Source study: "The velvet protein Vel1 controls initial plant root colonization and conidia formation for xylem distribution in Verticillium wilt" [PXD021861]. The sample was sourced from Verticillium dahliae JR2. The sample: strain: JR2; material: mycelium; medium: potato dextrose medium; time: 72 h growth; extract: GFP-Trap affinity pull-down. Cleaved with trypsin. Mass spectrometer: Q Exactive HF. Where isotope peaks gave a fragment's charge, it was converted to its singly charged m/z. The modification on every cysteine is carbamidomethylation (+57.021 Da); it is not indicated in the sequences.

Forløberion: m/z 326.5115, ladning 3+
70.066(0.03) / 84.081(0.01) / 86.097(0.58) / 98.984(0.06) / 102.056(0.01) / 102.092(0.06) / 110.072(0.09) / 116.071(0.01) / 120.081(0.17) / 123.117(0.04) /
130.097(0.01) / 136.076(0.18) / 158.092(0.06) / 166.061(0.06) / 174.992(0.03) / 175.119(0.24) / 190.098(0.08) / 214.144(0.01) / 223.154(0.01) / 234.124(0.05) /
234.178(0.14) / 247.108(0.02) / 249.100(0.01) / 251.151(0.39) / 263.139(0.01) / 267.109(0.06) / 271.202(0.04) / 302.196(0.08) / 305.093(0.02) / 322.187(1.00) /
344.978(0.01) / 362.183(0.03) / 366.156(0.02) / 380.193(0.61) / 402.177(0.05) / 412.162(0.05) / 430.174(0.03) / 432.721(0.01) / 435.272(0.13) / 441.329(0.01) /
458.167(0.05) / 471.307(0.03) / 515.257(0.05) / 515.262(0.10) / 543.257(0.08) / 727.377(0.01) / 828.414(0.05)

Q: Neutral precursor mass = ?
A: M = (m/z − 1.00728) × 3 = 976.513 Da.

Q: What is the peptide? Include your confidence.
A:
* IHEYLFR (confidence 99%)

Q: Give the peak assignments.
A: y2 (322.187), b3 (380.193), imm. L/I (86.097), b2 (251.151), y1 (175.119), imm. Y (136.076), imm. F (120.081), y3 (435.272), a4 (515.262), imm. H (110.072), b4 (543.257), int HE (267.109), y1-NH3 (158.092), int HEY-H2O (412.162), b3-H2O (362.183), int HEY (430.174), a2 (223.154), imm. E (102.056), int HE-H2O (249.100), y6^2 (432.721), y5 (727.377)

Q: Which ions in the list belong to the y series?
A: y1, y2, y3, y5 and y6.

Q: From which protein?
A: Plectin/eS10 N-terminal domain-containing protein (BJF96_g213, A0A2J8EG86), residues 11 to 17.

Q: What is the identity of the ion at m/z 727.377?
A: That's y5 at m/z 727.377, in other words the last 5 residues (EYLFR), charge 1+.

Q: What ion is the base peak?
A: Ion: y2. m/z: 322.187. Corresponds to the last 2 residues (FR), charge 1+.